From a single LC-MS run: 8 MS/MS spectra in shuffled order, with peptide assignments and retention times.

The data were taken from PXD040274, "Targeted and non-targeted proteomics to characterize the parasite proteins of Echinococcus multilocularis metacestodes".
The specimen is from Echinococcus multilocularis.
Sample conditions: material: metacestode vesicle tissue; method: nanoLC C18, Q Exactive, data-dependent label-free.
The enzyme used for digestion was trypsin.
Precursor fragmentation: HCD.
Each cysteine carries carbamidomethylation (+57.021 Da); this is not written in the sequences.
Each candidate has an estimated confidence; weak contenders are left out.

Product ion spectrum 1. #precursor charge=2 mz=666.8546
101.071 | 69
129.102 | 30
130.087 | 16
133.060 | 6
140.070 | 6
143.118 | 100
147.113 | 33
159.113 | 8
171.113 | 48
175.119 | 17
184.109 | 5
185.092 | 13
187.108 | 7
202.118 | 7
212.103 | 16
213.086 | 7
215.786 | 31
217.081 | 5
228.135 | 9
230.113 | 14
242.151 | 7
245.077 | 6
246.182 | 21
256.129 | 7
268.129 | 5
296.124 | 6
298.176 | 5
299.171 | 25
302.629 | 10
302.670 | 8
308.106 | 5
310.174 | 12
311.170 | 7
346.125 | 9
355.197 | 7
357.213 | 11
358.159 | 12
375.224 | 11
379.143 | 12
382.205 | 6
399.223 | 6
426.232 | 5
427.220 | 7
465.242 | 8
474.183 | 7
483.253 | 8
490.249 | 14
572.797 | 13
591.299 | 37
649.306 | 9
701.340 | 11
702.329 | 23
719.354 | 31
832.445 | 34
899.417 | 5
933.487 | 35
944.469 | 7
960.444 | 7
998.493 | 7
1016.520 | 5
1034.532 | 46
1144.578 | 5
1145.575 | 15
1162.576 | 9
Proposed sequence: AVQTTLQTDEVK (confident)
Ions assigned:
* 143.12 = a2
* 101.07 = Q immonium
* 171.11 = b2
* 1034.53 = y9
* 591.30 = y5
* 933.49 = y8
* 832.45 = y7
* 147.11 = y1
* 719.35 = y6
* 129.10 = y1-18
* 299.17 = b3
* 702.33 = y6-17
* 246.18 = y2
* 212.10 = QT-18 internal
* 130.09 = y1-17
* 1145.58 = y10-17
* 490.25 = y4
* 230.11 = QT internal
* 572.80 = y10-18(2+)
* 357.21 = y3-18
* 375.22 = y3
* 701.34 = y6-18
* 346.13 = TDE internal
* 228.14 = VQ internal
* 1162.58 = y10
* 483.25 = b5-18
* 242.15 = LQ internal
* 202.12 = QT-28 internal
* 474.18 = QTDE internal
* 382.21 = b4-18
* 245.08 = DE internal
* 1144.58 = y10-18
* 1016.52 = y9-18
* 217.08 = TD internal
Eluted at 20.4 min

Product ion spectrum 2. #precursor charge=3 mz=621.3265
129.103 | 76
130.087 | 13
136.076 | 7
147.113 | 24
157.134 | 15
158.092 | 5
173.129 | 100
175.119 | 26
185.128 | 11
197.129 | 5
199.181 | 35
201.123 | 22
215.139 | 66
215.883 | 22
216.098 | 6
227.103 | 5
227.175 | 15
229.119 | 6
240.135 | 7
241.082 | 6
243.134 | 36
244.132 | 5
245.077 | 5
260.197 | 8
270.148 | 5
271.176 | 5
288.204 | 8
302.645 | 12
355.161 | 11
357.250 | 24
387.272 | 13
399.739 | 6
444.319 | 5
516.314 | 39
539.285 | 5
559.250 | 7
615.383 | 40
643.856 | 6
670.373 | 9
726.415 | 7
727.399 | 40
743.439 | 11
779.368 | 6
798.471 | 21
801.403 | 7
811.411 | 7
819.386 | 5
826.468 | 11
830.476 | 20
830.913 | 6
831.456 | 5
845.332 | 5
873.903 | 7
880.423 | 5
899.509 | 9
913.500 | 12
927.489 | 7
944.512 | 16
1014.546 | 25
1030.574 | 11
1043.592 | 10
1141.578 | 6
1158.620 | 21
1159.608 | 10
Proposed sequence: LEEGFKDVNSQVEVLR (confident)
Ions assigned:
* 215.14 = a2
* 615.38 = y5
* 516.31 = y4
* 243.13 = b2
* 175.12 = y1
* 1158.62 = y10
* 830.48 = y7
* 944.51 = y8
* 387.27 = y3
* 743.44 = y6
* 1043.59 = y9
* 288.20 = y2
* 726.42 = y6-17
* 927.49 = y8-17
* 779.37 = b14-17(2+)
* 643.86 = y11(2+)
* 1141.58 = y10-17
* 158.09 = y1-17
* 271.18 = y2-17
* 819.39 = b7
Eluted at 29.9 min

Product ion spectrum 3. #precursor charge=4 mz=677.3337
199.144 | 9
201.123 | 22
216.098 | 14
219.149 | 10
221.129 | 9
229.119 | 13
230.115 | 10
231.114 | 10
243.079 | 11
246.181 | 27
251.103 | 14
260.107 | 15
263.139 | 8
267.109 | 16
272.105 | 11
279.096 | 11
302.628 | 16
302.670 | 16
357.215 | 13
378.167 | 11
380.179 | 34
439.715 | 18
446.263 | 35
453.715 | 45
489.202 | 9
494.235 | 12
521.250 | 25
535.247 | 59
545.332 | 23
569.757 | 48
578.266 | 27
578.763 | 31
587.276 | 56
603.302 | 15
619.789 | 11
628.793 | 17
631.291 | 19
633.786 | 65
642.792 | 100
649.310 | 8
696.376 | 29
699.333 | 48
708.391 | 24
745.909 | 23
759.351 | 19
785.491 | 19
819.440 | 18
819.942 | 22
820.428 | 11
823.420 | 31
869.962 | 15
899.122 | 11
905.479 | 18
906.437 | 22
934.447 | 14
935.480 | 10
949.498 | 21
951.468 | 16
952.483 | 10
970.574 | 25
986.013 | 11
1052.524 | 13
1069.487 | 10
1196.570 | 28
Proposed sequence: HENLHQFYSQLIGSTQDYVAEVK (confident)
Ions assigned:
* 642.79 = b10(2+)
* 633.79 = b10-18(2+)
* 535.25 = b8(2+)
* 569.76 = b9-18(2+)
* 699.33 = b11(2+)
* 453.72 = b7(2+)
* 446.26 = y4
* 380.18 = b6(2+)
* 823.42 = y7
* 578.76 = b9(2+)
* 1196.57 = y11
* 246.18 = y2
* 708.39 = y6
* 545.33 = y5
* 201.12 = EV-28 internal
* 759.35 = b6
* 631.29 = b5
* 951.47 = y8
* 267.11 = b2
* 603.30 = a5
* 251.10 = YS internal
* 216.10 = SQ internal
* 934.45 = y8-17
* 1052.52 = y9
* 357.22 = y3-18
* 229.12 = EV internal
* 494.24 = b4
* 279.10 = DY internal
* 378.17 = DYV internal
* 230.12 = TQ internal
* 1069.49 = b8
* 263.14 = YV internal
Eluted at 40.6 min

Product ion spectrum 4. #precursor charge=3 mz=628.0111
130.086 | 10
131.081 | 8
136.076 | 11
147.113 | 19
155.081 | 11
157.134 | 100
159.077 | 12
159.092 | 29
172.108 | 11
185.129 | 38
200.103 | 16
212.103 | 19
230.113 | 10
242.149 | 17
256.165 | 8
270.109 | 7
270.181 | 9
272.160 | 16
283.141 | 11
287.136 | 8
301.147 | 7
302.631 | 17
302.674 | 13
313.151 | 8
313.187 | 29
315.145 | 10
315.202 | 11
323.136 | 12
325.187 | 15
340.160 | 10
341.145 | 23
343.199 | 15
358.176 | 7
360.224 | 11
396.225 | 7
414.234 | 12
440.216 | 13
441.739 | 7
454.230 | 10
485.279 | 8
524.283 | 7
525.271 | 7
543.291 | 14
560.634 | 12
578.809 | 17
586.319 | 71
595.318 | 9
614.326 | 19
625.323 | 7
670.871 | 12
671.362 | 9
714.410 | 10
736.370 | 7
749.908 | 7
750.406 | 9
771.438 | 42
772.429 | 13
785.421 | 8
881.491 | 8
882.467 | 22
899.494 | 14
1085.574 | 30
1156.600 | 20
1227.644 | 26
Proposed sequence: ALQASAIAAWQGKPENVK (confident)
Ions assigned:
* 157.13 = a2
* 586.32 = y5
* 771.44 = y7
* 185.13 = b2
* 1085.57 = y9
* 313.19 = b3
* 159.09 = W immonium
* 1227.64 = y11
* 341.15 = PEN internal
* 882.47 = y8-17
* 1156.60 = y10
* 147.11 = y1
* 614.33 = y11(2+)
* 212.10 = ASA-18 internal
* 242.15 = LQ internal
* 578.81 = y10(2+)
* 200.10 = QA internal
* 272.16 = SAI internal
* 343.20 = y3-17
* 899.49 = y8
* 543.29 = y9(2+)
* 440.22 = PENV internal
* 323.14 = PEN-18 internal
* 159.08 = AS internal
* 670.87 = y12(2+)
* 360.22 = y3
* 172.11 = QA-28 internal
* 315.15 = WQ internal
* 130.09 = y1-17
* 454.23 = b5-17
* 230.11 = ASA internal
* 714.41 = y6
* 750.41 = y14(2+) M+1
* 287.14 = QAS internal
* 256.17 = AIA internal
* 131.08 = AS-28 internal
* 785.42 = y15(2+)
* 881.49 = y8-18
* 524.28 = b6-18
* 525.27 = b6-17
* 749.91 = y14(2+)
* 441.74 = y8-17(2+)
Eluted at 29.8 min

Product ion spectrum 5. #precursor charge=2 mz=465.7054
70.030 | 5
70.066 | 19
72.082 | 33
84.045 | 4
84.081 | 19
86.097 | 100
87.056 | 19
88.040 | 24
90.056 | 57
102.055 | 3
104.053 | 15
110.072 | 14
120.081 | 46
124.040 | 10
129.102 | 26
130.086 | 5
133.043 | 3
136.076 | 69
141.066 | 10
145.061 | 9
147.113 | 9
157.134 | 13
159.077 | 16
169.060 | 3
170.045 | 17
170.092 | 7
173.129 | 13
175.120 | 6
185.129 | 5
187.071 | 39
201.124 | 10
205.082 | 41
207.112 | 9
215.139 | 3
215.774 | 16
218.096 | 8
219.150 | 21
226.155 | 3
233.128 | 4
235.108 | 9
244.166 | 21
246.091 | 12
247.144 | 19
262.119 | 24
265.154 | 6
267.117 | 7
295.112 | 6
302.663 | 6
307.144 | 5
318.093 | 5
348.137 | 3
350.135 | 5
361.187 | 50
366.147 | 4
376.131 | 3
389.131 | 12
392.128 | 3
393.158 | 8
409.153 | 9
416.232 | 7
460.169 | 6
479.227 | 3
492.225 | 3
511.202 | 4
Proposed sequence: VFNMYADA (fairly confident)
Ions assigned:
* 136.08 = Y immonium
* 90.06 = y1
* 361.19 = b3
* 120.08 = F immonium
* 205.08 = y2
* 187.07 = y2-18
* 72.08 = V immonium
* 88.04 = D immonium
* 262.12 = FN internal
* 219.15 = a2
* 247.14 = b2
* 87.06 = N immonium
* 104.05 = M immonium
* 246.09 = NM internal
* 207.11 = YA-28 internal
* 409.15 = NMY internal
* 235.11 = YA internal
* 218.10 = NM-28 internal
* 393.16 = FNM internal
* 267.12 = MY-28 internal
* 295.11 = MY internal
* 350.14 = YAD internal
* 366.15 = MYA internal
* 492.23 = b4
Eluted at 30.4 min

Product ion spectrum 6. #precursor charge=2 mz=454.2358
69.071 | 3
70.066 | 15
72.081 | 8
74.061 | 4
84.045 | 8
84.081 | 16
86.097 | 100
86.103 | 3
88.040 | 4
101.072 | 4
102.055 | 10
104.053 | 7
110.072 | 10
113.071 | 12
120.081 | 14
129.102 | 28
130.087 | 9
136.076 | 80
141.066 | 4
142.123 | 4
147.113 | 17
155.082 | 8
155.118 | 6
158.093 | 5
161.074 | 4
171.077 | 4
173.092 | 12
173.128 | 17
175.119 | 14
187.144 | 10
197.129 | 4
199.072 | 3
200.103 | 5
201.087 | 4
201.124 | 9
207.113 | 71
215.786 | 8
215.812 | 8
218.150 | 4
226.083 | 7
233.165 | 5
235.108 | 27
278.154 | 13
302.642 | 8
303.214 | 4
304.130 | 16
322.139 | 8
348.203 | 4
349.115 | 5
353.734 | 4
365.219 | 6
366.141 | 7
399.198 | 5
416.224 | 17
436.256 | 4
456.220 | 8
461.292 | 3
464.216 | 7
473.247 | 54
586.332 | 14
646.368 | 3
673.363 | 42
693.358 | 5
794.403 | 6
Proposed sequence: AYSIGPGSR (confident)
Ions assigned:
* 86.10 = L/I immonium
* 136.08 = Y immonium
* 207.11 = a2
* 473.25 = y5
* 673.36 = y7
* 235.11 = b2
* 173.13 = SI-28 internal
* 416.22 = y4
* 304.13 = b3-18
* 70.07 = P immonium
* 175.12 = y1
* 586.33 = y6
* 201.12 = SI internal
* 322.14 = b3
* 456.22 = y5-17
* 155.08 = GP internal
* 399.20 = y4-17
* 200.10 = y4-17(2+)
* 158.09 = y1-17
Eluted at 18.4 min

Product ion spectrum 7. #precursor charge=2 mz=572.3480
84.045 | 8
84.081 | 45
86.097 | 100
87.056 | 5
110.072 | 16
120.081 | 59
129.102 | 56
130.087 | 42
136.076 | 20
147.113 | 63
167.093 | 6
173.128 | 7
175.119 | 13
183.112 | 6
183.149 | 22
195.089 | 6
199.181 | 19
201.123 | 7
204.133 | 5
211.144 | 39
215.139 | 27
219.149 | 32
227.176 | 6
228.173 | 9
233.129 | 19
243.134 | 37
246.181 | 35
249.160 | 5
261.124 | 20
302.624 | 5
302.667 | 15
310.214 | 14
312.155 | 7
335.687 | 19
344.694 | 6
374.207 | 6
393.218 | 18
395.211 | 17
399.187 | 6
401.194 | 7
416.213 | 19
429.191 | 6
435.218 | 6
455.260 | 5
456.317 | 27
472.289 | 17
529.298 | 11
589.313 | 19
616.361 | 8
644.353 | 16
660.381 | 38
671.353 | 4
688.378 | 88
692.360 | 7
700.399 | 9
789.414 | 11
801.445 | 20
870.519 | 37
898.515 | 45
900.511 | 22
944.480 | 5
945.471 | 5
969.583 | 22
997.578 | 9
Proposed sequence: RSFPTVPLVK (confident)
Ions assigned:
* 86.10 = L/I immonium
* 688.38 = b6
* 147.11 = y1
* 120.08 = F immonium
* 129.10 = y1-18
* 898.52 = b8
* 84.08 = K-17 immonium
* 130.09 = y1-17
* 211.14 = PL internal
* 660.38 = a6
* 870.52 = a8
* 246.18 = y2
* 456.32 = y4
* 183.15 = PL-28 internal
* 969.58 = y9-18
* 589.31 = b5
* 335.69 = b6-18(2+)
* 393.22 = b7(2+)
* 310.21 = VPL internal
* 997.58 = b9
* 228.17 = y2-18
* 173.13 = TV-28 internal
* 201.12 = TV internal
* 183.11 = TV-18 internal
* 344.69 = b6(2+)
* 671.35 = b6-17
Probably mixed in: IEVTEVPISR, charge 2, m/z 571.82; its peaks: y1 175.12, b2 243.13, y4 472.29, y6 700.40, y7 801.45, y8 900.51
Eluted at 27.8 min

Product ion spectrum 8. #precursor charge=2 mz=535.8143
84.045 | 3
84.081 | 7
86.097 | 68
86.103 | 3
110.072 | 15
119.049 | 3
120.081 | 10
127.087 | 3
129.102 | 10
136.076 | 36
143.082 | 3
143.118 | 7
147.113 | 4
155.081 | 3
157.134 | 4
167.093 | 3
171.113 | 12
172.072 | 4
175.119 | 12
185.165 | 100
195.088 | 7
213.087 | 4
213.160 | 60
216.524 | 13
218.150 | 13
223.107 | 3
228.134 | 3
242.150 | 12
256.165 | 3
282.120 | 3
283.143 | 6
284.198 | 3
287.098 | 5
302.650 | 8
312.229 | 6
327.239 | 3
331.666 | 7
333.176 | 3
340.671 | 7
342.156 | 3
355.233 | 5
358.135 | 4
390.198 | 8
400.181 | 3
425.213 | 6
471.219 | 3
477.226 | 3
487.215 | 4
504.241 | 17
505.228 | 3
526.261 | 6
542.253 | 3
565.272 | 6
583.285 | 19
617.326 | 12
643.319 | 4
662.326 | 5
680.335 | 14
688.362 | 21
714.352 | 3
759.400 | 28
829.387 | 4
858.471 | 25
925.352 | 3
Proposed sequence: VIVAAINGDAK (confident)
Ions assigned:
* 185.17 = a2
* 86.10 = L/I immonium
* 213.16 = b2
* 759.40 = y8
* 858.47 = y9
* 688.36 = y7
* 504.24 = y5
* 218.15 = y2
* 171.11 = VA internal
* 242.15 = VAA internal
* 617.33 = y6
* 129.10 = y1-18
* 390.20 = y4
* 143.12 = VA-28 internal
* 84.08 = K-17 immonium
* 312.23 = b3
* 287.10 = NGD internal
* 355.23 = IVAA internal
* 487.22 = y5-17
* 172.07 = NG internal
* 358.14 = NGDA internal
* 147.11 = y1
* 284.20 = IVA internal
* 333.18 = y3
* 256.17 = AAI internal
* 143.08 = AA internal
* 228.13 = IN internal
* 400.18 = INGD internal
Probably mixed in: YFGHSMSDPGTSYR, charge 3, m/z 535.56; its peaks: y1 175.12, y3 425.21, y4 526.26, y5 583.29, y6 680.34, b8 925.35
Eluted at 22.4 min